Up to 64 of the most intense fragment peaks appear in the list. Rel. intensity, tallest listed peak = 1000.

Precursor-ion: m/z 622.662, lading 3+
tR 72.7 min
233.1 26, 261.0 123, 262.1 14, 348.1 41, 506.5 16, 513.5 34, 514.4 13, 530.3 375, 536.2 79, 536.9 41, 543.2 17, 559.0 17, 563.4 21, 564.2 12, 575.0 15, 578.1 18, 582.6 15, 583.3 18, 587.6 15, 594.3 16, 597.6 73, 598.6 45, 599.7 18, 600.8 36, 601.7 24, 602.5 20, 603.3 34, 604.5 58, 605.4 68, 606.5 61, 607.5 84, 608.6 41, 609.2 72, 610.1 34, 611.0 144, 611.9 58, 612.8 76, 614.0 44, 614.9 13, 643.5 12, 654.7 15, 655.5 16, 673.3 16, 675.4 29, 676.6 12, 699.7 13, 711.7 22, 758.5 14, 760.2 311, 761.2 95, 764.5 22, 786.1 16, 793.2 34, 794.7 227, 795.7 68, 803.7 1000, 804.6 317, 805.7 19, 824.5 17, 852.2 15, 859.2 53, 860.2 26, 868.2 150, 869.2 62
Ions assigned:
597.6	y11²⁺
868.2	y16²⁺
261.0	b2
348.1	b3
563.4	b10²⁺
611.0	b11-H2O²⁺
233.1	a2
760.2	b7 or y14²⁺
794.7	y15-H2O²⁺ or b15-H2O²⁺
803.7	y15²⁺ or b15²⁺
Candidates: {"MESPLDSLDHLSAPLLK": "very high"}
Modifications: none; Molecular formula: C82H136N20O27S; Intensity explained: 47%; Backbone bonds with an ion: 5 of 16; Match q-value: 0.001; Precursor neutral mass: 1864.964 Da; Order not fixed by the main ion series: P4-D6, S7-H10, L11-K17

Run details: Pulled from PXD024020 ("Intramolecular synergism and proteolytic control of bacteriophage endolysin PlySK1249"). The study's record names Streptococcus agalactiae FSL S3-026 and Streptococcus dysgalactiae subsp. equisimilis SK1249. Proteolysis: trypsin. The fragment scans are low resolution (about ±0.5 m/z).